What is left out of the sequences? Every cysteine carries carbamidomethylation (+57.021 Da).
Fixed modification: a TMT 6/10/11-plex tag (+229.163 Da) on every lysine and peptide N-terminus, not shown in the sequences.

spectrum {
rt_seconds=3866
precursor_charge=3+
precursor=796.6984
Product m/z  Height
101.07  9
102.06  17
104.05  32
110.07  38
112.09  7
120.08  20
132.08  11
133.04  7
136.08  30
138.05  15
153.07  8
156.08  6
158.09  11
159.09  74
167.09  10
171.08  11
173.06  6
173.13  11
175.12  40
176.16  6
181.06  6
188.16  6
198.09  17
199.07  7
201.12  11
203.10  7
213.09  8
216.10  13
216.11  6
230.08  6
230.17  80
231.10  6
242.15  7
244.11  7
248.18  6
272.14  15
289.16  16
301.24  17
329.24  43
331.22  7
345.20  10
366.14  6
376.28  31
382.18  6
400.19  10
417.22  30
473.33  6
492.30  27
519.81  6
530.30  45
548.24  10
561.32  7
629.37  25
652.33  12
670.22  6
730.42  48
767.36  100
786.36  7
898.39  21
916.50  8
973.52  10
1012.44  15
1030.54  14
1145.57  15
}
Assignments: y1 +R 175.12; y2 +N 289.16; y3 +Q 417.22; y4 +I 530.30; y5 +V 629.37; y6 +T 730.42; y7 +W 916.50; y8 +G 973.52; y9 +G 1030.54; y10 +N[Deamidated] 1145.57; b1 +V 329.24; b2 +Y 492.30; b3 +C 652.33; b4 +D 767.36; b5 +M 898.39; b6 +N 1012.44; y1-NH3 158.09; y2-NH3 272.14; y3-NH3 400.19; a1 301.24; internal-N[Deamidated]G 173.06; internal-TV-CO 173.13; internal-NT-H2O 198.09; internal-TV 201.12; internal-TE-CO 203.10; internal-TE-H2O 213.09; internal-NT 216.10; internal-GW-CO 216.11; internal-N[Deamidated]GG 230.08; internal-TE 231.10; internal-IQ 242.15; internal-GW 244.11; immonium Q 101.07; immonium E 102.06; immonium M 104.05; immonium R-NH3 112.09; immonium C(cam) 133.04; immonium Y 136.08; immonium W 159.09; tag ion 230.17
Interpretation: VYCDMNTEN[Deamidated]GGWTVIQNR selected as M+1 [35%]; or VYCDMN[Deamidated]TEN[Deamidated]GGWTVIQNR [15%]
Observed mass: 2387.073 Da (M+1 peak)

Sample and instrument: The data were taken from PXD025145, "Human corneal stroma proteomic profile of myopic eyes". Organism: Homo sapiens. Experimental condition: run type: fraction series; material: corneal stroma tissue (surgical lenticule); clinical group: myopia; tmt channels: low myopia (3 pools) and high myopia (3 pools); fraction: fraction 5. The digestion used trypsin. Instrument: Q Exactive; fragmentation: HCD.